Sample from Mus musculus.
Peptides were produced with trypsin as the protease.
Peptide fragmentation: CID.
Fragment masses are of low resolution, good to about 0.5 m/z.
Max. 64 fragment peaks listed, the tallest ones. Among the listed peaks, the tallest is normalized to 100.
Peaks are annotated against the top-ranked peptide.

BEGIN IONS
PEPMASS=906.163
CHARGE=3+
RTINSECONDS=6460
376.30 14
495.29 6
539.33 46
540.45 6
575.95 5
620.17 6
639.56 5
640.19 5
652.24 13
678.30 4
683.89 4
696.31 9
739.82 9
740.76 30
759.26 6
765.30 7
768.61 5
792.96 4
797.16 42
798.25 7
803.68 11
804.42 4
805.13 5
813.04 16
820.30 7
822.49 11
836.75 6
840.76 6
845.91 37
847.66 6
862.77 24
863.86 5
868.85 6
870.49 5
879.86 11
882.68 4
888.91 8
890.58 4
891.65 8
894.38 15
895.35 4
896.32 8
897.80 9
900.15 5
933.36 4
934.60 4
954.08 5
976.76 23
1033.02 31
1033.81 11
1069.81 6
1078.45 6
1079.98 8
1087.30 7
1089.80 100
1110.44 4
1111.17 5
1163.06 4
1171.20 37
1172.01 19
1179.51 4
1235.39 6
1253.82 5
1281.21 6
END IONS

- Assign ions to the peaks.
  b17 2+ = 1089.80, y2 = 539.33, b18 2+ = 1171.20, b16 2+ = 1033.02, b15 2+ = 976.76, y5 = 894.38, y1 = 376.30, y3 = 652.24, b12 2+ = 803.68, b10 2+ = 739.82, b9 2+ = 696.31, y4 = 765.30, y2 13C = 540.45, y5 13C = 895.35, y7 = 1110.44

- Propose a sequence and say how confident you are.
  (tmt)-NFHVFYQLLSGASEELLYK(tmt)
Conf.: very high, 99%